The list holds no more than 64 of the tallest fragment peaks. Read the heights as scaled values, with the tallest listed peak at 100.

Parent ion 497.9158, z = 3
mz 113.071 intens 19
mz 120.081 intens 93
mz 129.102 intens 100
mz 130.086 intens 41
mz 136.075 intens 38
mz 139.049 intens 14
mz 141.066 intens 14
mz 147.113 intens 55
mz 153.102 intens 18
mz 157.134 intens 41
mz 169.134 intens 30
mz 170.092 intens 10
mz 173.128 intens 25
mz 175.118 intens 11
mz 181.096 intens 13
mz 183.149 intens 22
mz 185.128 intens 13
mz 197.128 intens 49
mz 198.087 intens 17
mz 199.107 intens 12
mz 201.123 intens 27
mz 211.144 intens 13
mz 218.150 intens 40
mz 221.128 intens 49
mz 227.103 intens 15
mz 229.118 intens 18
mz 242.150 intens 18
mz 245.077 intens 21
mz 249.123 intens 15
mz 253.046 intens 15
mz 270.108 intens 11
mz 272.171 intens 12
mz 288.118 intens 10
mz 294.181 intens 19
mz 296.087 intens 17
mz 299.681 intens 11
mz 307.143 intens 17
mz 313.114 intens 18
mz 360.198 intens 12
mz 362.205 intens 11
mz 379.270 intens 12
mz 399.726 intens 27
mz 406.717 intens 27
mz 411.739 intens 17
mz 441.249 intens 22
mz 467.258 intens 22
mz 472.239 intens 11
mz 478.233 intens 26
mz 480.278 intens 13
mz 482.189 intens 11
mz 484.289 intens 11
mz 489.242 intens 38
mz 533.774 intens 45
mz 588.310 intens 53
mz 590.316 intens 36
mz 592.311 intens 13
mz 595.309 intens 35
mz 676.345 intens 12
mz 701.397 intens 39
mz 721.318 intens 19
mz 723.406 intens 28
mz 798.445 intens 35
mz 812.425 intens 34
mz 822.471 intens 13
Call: [Delta:H(2)C(2)]-NGDLDEVKDYVAK (85%)
Calculated mass: 1490.7253 Da
Cleavages seen: 10 of 12
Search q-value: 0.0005
Taxon: Homo sapiens
Measured neutral mass: 1490.726 Da
Residues whose order the peaks leave open: D5-E6, Y10-V11
Peaks accounted for:
ion	m/z
y1-H2O	129.102
y1	147.113
y9^2	533.774
y1-NH3	130.086
y2	218.150
Y immonium	136.075
y10^2	590.316
y5	595.309
y6	723.406
y2-NH3	201.123
y8-H2O^2	467.258
a1	113.071
b3	313.114
b2	198.087
b3-NH3	296.087
y7^2	411.739
b1	141.066
y4	480.278
y7	822.471
y12^2	676.345
y6^2	362.205
DEVK internal	472.239
a2	170.092

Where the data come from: Biological source: Homo sapiens. Recorded for this sample: strain: LN308 glioblastoma cell line; material: conditioned medium (secretome); medium: serum-free DMEM; extract: ethanol-precipitated proteins, tryptic digest. Protease used: trypsin. Setup: Q Exactive, HCD.